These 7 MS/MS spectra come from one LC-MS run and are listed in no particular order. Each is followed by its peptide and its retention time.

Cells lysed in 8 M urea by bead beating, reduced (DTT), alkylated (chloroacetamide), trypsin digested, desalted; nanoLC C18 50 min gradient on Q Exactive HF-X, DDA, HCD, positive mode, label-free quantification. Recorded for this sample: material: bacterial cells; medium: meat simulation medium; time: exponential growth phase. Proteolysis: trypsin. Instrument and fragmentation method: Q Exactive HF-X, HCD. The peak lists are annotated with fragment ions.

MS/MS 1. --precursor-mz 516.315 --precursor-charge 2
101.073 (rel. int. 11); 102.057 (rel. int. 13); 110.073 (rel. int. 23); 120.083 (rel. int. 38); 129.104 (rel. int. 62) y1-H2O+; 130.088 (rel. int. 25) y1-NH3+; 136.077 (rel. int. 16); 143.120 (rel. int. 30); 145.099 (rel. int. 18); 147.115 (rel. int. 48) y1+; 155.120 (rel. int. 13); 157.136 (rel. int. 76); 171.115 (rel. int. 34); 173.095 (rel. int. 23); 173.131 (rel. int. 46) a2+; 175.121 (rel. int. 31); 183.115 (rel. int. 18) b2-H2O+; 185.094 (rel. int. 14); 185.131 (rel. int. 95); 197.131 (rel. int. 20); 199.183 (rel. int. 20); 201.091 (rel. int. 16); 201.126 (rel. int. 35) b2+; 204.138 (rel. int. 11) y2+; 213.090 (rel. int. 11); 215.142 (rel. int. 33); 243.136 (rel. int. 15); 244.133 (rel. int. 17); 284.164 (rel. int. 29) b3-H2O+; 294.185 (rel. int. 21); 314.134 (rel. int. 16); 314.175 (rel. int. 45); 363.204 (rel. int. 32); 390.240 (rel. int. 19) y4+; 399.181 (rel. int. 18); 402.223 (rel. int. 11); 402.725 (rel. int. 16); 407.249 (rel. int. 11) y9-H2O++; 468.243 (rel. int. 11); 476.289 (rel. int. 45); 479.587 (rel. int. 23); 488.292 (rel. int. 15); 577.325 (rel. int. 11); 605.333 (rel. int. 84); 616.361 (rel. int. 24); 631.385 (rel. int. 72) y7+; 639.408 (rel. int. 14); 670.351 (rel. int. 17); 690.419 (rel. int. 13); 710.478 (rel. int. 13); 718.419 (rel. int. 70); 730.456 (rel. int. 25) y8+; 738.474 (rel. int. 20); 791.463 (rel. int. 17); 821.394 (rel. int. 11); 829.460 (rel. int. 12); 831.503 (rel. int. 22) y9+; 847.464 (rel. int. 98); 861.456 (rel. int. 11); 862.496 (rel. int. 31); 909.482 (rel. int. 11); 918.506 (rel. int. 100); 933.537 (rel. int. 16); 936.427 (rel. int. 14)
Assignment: LSTVGAISVGK
Probability correct: 99%
Other contenders: n/a
Elution time: 42.3 minutes

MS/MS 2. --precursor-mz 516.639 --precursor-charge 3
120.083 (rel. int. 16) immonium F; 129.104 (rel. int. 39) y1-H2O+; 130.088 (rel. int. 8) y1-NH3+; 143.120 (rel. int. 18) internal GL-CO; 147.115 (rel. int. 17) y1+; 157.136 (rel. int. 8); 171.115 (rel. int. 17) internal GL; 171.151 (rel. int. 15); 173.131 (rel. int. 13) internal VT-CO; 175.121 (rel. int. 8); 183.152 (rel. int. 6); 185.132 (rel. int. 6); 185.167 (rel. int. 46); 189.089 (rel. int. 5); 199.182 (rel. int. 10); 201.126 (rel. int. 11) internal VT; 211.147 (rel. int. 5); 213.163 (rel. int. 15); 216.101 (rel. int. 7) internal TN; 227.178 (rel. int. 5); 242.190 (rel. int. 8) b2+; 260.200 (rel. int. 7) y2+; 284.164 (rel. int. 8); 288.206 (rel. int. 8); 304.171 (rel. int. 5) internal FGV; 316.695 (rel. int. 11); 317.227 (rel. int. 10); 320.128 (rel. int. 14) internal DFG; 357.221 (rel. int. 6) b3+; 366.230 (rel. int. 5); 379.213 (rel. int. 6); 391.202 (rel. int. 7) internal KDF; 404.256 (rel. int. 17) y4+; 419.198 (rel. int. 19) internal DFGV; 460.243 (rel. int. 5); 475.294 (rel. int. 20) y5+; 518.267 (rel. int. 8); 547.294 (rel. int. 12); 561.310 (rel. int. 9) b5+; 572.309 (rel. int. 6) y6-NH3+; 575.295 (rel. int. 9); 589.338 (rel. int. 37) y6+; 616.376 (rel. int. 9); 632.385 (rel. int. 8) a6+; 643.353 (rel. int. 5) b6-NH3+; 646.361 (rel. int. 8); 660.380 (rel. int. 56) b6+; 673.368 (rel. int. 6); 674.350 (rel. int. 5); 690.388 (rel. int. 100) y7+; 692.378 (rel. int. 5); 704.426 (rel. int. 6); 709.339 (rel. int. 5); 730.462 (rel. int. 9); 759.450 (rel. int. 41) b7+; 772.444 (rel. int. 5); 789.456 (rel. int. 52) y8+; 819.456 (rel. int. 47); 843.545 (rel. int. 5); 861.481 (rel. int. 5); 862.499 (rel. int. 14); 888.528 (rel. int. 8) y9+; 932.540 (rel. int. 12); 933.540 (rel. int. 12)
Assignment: LKDFGVVVTNASGLK
Probability correct: 99%
Other contenders: n/a
Elution time: 46.2 minutes

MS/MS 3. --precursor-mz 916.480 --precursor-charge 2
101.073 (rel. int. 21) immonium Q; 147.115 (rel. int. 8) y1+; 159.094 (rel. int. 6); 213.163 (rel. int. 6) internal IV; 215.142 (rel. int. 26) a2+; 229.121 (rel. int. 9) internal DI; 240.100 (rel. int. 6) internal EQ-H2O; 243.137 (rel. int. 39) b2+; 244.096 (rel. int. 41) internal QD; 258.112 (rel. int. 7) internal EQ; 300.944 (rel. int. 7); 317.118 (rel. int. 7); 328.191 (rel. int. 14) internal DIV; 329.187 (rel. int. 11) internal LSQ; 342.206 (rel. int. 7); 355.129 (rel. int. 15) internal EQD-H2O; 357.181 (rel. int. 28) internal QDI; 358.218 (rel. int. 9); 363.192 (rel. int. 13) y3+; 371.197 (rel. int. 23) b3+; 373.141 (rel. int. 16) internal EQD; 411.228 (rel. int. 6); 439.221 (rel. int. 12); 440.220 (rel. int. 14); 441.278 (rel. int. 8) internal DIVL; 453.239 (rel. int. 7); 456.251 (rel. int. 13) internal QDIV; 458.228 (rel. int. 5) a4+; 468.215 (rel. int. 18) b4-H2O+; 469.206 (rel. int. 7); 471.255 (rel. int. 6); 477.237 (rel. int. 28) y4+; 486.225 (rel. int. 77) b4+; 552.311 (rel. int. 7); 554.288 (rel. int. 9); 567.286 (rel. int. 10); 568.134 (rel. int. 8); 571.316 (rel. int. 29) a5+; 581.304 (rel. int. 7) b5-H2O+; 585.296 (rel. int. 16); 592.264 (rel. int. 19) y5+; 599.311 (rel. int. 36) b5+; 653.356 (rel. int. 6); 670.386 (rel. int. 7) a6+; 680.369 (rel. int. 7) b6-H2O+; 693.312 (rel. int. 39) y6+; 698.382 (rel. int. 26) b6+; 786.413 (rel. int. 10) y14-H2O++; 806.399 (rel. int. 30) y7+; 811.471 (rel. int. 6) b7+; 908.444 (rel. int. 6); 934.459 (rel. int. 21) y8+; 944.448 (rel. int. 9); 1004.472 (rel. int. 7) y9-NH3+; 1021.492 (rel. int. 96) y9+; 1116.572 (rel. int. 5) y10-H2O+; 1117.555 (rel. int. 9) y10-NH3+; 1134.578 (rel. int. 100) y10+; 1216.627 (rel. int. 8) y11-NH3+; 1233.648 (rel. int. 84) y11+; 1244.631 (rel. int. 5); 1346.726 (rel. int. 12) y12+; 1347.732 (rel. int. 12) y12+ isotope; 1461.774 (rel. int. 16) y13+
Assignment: LEQDIVLSQLTDNSEK
Probability correct: 99%
Other contenders: n/a
Elution time: 52.0 minutes

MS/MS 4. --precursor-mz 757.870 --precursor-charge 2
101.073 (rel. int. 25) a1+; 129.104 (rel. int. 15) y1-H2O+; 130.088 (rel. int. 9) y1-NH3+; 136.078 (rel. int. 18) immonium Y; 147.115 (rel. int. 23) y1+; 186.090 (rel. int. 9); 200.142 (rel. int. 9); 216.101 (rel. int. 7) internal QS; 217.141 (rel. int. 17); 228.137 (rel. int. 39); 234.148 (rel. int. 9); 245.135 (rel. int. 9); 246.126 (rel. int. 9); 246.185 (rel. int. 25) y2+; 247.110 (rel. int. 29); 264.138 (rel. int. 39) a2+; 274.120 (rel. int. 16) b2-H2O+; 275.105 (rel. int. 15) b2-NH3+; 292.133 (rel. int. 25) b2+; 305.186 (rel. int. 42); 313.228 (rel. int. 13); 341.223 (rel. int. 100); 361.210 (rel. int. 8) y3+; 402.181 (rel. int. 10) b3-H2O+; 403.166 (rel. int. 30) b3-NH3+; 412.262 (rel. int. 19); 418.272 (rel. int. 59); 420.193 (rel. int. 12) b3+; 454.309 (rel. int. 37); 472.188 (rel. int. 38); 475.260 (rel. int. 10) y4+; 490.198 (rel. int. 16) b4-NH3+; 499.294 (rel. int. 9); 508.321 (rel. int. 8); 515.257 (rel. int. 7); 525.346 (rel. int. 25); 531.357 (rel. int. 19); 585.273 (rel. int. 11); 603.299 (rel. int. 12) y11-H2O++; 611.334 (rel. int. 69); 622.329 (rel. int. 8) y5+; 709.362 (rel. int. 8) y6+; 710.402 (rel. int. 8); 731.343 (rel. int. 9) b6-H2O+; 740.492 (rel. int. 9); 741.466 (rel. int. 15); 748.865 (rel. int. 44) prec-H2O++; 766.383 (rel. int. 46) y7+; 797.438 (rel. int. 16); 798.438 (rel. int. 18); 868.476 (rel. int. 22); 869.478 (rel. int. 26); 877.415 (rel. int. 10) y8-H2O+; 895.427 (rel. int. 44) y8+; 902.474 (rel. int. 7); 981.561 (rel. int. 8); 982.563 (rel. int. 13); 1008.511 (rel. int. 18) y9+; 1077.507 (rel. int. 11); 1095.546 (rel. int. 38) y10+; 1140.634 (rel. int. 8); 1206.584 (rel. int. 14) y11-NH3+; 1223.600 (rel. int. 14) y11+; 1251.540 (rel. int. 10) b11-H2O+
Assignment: QYQSLEGSFNDVK
Probability correct: 99%
Other contenders: n/a
Another precursor seems to contribute: MLEGTIASVPPQGGR [z=2] - 245.135 b2+, 611.334 y6+, 710.402 y7+, 797.438 y8+, 868.476 y9+, 902.474 b9+, 981.561 y10+
Elution time: 43.4 minutes

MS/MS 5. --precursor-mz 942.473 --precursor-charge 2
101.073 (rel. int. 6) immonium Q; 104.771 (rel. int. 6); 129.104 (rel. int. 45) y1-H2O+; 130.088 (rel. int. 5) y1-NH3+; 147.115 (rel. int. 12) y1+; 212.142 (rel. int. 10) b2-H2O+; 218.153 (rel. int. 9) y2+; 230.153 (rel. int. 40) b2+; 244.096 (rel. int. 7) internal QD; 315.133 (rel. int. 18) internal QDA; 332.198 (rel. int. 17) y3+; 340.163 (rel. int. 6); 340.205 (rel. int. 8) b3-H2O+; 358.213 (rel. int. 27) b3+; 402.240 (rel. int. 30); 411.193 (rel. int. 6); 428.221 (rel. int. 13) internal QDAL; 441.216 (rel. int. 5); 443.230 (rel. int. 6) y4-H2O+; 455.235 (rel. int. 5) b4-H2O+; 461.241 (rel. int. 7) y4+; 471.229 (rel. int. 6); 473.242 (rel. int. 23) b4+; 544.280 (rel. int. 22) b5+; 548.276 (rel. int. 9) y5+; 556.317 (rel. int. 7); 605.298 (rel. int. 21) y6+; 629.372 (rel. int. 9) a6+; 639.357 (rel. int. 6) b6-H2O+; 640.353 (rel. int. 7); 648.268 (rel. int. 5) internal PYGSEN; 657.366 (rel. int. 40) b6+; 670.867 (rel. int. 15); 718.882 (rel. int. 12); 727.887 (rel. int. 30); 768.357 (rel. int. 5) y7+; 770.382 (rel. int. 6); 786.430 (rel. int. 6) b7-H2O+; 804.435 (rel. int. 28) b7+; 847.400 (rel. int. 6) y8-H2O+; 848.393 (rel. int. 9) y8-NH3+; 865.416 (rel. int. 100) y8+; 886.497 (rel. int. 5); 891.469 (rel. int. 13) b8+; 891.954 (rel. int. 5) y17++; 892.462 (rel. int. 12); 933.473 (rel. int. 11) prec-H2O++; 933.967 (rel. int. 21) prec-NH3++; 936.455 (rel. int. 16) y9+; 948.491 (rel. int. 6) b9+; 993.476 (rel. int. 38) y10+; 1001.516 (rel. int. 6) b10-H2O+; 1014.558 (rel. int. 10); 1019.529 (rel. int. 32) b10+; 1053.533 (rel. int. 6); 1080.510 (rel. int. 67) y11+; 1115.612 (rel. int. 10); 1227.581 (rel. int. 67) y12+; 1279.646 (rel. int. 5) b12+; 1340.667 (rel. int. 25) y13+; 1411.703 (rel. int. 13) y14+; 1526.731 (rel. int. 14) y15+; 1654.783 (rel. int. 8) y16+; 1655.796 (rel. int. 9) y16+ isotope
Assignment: TKQDALFSGAPYGSENAK
Probability correct: 99%
Other contenders: n/a
Elution time: 39.9 minutes

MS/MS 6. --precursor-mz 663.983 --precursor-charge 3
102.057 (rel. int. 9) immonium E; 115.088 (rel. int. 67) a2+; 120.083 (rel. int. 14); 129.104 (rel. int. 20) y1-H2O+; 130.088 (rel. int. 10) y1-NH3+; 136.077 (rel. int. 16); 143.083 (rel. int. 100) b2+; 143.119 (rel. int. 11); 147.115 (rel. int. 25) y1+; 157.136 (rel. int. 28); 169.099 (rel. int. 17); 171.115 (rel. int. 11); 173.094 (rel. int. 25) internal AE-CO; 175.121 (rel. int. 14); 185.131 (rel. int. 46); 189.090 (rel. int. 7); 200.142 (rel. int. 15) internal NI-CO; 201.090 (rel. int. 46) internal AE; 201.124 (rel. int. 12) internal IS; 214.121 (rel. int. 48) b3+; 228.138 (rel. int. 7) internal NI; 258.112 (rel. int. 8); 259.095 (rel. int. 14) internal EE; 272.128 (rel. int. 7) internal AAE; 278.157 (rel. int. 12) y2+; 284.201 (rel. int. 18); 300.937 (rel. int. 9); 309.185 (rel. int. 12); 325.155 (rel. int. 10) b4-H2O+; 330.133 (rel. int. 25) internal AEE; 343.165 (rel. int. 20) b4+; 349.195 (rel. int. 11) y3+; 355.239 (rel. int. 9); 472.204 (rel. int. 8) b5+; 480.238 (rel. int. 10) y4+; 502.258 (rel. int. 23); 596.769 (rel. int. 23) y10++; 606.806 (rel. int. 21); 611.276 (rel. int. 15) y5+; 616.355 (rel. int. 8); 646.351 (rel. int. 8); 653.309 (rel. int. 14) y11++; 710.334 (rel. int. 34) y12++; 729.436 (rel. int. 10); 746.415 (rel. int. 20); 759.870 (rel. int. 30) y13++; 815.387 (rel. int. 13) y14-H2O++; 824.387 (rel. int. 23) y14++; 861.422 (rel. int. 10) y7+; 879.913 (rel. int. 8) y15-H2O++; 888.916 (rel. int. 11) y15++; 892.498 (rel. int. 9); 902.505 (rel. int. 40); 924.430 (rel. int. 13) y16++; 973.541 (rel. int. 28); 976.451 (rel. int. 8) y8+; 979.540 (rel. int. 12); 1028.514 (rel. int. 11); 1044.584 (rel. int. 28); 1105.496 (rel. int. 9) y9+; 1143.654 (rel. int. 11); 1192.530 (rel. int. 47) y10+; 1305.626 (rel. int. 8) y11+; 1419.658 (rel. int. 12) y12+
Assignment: AAAEEVNISEDHIMMAMK
Probability correct: 99%
Other contenders: n/a
Another precursor seems to contribute: AIVAAGVEEVTIR [z=2] - 175.121 y1+, 185.131 b2+, 284.201 b3+, 355.239 b4+, 746.415 y6+, 902.505 y8+, 973.541 y9+, 1044.584 y10+, 1143.654 y11+
Elution time: 49.4 minutes

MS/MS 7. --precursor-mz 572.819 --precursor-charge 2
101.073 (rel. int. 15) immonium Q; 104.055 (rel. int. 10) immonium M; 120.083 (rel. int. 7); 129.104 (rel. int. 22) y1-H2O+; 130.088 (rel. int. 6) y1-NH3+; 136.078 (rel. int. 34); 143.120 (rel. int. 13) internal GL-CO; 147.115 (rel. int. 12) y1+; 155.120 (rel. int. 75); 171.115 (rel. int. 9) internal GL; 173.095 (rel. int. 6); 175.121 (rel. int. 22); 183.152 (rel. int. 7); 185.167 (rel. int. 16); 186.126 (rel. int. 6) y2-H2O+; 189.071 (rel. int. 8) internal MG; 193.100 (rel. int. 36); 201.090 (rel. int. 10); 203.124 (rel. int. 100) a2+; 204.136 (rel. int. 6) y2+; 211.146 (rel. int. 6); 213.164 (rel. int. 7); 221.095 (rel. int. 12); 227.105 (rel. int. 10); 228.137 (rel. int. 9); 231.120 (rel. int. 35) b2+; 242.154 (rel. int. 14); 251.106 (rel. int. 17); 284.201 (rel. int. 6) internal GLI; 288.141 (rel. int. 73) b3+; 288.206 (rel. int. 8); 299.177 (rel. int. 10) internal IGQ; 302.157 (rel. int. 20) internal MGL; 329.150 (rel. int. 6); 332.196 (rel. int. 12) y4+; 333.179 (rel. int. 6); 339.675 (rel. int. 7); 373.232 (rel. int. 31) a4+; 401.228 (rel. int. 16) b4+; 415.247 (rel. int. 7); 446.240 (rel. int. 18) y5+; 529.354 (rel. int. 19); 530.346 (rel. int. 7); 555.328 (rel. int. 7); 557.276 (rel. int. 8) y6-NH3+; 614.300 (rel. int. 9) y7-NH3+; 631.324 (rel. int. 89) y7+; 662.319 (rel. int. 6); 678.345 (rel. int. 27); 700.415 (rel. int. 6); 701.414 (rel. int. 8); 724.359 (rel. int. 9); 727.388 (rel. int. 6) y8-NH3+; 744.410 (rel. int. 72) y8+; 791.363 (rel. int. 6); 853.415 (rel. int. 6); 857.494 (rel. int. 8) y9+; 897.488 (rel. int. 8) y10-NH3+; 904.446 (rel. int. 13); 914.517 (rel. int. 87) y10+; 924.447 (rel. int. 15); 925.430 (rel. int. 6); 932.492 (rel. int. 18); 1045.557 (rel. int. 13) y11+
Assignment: VMGLIGQNGAGK
Probability correct: 99%
Other contenders: n/a
Elution time: 40.1 minutes